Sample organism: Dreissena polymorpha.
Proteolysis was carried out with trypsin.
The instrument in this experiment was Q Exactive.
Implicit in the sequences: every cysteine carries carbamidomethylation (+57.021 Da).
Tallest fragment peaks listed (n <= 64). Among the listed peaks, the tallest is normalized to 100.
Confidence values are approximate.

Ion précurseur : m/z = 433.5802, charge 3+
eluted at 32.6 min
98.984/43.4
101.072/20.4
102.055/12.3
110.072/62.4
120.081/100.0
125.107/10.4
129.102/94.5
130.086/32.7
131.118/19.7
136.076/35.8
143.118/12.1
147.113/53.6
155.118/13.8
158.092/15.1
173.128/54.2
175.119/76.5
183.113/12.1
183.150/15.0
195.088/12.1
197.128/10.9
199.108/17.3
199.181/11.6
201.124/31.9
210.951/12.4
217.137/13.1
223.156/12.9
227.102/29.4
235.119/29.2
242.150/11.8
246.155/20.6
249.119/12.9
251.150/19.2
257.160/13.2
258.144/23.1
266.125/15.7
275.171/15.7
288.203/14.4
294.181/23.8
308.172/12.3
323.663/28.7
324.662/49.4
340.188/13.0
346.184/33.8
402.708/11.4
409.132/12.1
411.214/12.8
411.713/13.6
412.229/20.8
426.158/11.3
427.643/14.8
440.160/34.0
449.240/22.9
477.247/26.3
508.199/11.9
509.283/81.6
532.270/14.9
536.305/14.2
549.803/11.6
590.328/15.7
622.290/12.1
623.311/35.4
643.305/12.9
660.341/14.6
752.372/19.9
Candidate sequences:
- LSPELHIPHQK, firm, 99%
Elemental formula: C59H95N17O16 | Calculated monoisotopic mass: 1297.7143 Da | Precursor mass error: +3.5 ppm | Matched intensity: 37% | Cleavages seen: 5 of 10 | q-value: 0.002 | Protein match: Uncharacterized protein (DPMN_118691, A0A9D4JRB3) | Species: Dreissena polymorpha | Precursor neutral mass: 1297.719 Da | Order not fixed by the main ion series: L1-S2, P3-I7
Interpreted peaks:
98.984/43.4 = none
101.072/20.4 = Q immonium
102.055/12.3 = E immonium
110.072/62.4 = H immonium
120.081/100.0 = none
125.107/10.4 = none
129.102/94.5 = y1-H2O
130.086/32.7 = y1-NH3
131.118/19.7 = none
136.076/35.8 = none
143.118/12.1 = none
147.113/53.6 = y1
155.118/13.8 = none
158.092/15.1 = none
173.128/54.2 = a2
175.119/76.5 = none
183.113/12.1 = b2-H2O
183.150/15.0 = none
195.088/12.1 = none
197.128/10.9 = none
199.108/17.3 = none
199.181/11.6 = none
201.124/31.9 = b2
210.951/12.4 = none
217.137/13.1 = none
223.156/12.9 = none
227.102/29.4 = none
235.119/29.2 = none
242.150/11.8 = none
246.155/20.6 = none
249.119/12.9 = none
251.150/19.2 = none
257.160/13.2 = y2-H2O
258.144/23.1 = y2-NH3
266.125/15.7 = none
275.171/15.7 = y2
288.203/14.4 = none
294.181/23.8 = none
308.172/12.3 = none
323.663/28.7 = none
324.662/49.4 = none
340.188/13.0 = int(PEL)
346.184/33.8 = none
402.708/11.4 = none
409.132/12.1 = none
411.214/12.8 = none
411.713/13.6 = none
412.229/20.8 = y3
426.158/11.3 = none
427.643/14.8 = none
440.160/34.0 = none
449.240/22.9 = none
477.247/26.3 = int(PELH)
508.199/11.9 = none
509.283/81.6 = y4
532.270/14.9 = none
536.305/14.2 = none
549.803/11.6 = y9^2
590.328/15.7 = int(PELHI)
622.290/12.1 = none
623.311/35.4 = none
643.305/12.9 = none
660.341/14.6 = none
752.372/19.9 = none